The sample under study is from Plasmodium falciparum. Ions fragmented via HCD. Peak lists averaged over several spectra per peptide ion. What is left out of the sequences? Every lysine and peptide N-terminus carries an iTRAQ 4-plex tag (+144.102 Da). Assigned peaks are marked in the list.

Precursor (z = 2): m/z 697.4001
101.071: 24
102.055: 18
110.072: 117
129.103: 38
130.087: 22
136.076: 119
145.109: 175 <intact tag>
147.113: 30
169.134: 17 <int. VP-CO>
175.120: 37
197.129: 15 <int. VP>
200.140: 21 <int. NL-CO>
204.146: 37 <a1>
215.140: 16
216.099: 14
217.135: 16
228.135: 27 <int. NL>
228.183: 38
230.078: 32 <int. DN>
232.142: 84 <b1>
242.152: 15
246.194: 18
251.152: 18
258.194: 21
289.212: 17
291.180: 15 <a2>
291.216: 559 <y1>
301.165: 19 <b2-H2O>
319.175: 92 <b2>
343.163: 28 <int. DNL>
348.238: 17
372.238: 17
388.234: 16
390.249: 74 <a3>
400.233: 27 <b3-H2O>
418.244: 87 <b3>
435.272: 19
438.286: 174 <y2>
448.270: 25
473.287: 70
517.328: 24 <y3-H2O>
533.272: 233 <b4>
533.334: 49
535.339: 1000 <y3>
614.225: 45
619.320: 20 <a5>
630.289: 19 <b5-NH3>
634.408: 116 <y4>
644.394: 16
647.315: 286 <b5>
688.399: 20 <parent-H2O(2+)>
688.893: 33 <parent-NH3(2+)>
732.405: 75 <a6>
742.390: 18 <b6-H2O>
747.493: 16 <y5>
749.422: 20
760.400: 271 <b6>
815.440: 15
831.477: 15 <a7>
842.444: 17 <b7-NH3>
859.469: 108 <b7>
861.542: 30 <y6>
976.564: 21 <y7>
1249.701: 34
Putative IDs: {"SSVDNLVPFK": 0.99}
Chemical formula: C58[13C]6H104N14[15N]2O18 | Calculated monoisotopic mass: 1392.7857 Da | Intensity explained: 81%